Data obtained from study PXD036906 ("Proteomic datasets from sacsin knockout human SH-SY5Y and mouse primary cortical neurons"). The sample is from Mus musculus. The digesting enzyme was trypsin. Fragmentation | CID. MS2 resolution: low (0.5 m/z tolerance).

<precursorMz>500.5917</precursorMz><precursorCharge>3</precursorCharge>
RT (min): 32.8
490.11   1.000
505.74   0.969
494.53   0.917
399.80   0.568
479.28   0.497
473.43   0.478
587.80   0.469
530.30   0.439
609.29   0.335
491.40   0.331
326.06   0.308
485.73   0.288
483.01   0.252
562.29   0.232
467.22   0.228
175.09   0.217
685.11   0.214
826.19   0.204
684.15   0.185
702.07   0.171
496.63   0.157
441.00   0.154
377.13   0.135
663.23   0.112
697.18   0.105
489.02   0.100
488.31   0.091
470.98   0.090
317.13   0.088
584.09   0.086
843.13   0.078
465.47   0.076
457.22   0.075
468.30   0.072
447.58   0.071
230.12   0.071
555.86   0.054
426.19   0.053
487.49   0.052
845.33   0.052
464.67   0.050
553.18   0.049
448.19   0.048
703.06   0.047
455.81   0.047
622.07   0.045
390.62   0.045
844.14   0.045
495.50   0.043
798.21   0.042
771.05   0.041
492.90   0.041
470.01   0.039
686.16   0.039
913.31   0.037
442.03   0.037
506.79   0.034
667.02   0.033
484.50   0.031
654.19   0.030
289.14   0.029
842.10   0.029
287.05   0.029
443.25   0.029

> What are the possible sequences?
[+229.1629]-M[+15.9949]LPDK[+229.1629]DC[+47.9847]R
Reliability: fairly high, 90%

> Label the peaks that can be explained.
490.11 (b2+) | 505.74 (y6++) | 494.53 (precursor-H2O+++) | 399.80 (y4++) | 587.80 (b6++) | 530.30 (b5++) | 326.06 (y2+) | 562.29 (y7++) | 175.09 (y1+) | 702.07 (b4+) | 496.63 (y6-H2O++) | 441.00 (y3+) | 377.13 (b1+) | 663.23 (b7++) | 457.22 (y5++) | 703.06 (b4+ isotope) | 798.21 (y4+) | 913.31 (y5+) | 442.03 (y3+ isotope)

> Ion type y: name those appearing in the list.
y1, y2, y3, y4, y5, y6 and y7.

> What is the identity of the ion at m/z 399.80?
The ion y4++ gives the peak at m/z 399.80; it corresponds to the last 4 residues (KDCR), charge 2+.